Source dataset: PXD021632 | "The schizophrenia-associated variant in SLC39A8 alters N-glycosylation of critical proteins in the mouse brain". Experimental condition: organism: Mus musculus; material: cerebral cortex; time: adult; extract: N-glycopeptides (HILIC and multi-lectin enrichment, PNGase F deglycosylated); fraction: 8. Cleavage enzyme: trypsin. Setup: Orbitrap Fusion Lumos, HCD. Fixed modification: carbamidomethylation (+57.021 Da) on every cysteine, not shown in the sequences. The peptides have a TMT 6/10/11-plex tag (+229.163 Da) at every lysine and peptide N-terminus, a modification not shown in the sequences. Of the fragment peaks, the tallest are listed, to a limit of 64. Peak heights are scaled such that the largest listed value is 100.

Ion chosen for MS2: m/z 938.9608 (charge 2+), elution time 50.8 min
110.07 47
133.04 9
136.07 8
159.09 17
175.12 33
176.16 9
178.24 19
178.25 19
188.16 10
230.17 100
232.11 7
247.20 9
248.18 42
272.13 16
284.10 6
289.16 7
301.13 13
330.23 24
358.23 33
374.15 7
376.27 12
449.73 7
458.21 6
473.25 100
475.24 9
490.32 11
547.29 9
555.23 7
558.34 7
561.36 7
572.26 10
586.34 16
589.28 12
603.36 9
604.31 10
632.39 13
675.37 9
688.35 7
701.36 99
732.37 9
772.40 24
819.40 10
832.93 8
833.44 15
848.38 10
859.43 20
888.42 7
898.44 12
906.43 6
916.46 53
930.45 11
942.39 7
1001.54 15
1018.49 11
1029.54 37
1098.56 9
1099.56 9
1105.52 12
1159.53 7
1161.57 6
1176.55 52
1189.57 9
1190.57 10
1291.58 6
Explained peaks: 175.12 is y1 +R | 289.16 is y2 +N | 475.24 is y3 +W | 589.28 is y4 +N | 688.35 is y5 +V | 848.38 is y6 +C | 1018.49 is y8 +GL | 1105.52 is y9 +S | 1176.55 is y10 +A | 1291.58 is y11 +N[Deamidated] | 358.23 is b1 +Q | 473.25 is b2 +D | 586.34 is b3 +L | 701.36 is b4 +N[Deamidated] | 772.40 is b5 +A | 859.43 is b6 +S | 916.46 is b7 +G | 1029.54 is b8 +L | 1189.57 is b9 +C | 272.13 is y2-NH3 | 458.21 is y3-NH3 | 572.26 is y4-NH3 | 1159.53 is y10-NH3 | 898.44 is b7-H2O | 330.23 is a1 | 558.34 is a3 | 1001.54 is a8 | 1161.57 is a9 | 930.45 is p-NH3++ | 301.13 is internal-NW | 374.15 is internal-CVN | 133.04 is imm C(cam) | 159.09 is imm W | 230.17 is whole tag | 1190.57 is b9 13C
Potential peptides:
1. QDLN[Deamidated]ASGLCVNWNR	99%
PTMs: deamidation on N4
Error: -1.6 ppm
Intensity explained: 70%
Cleavages seen: 13 of 13
Precursor neutral mass: 1875.907 Da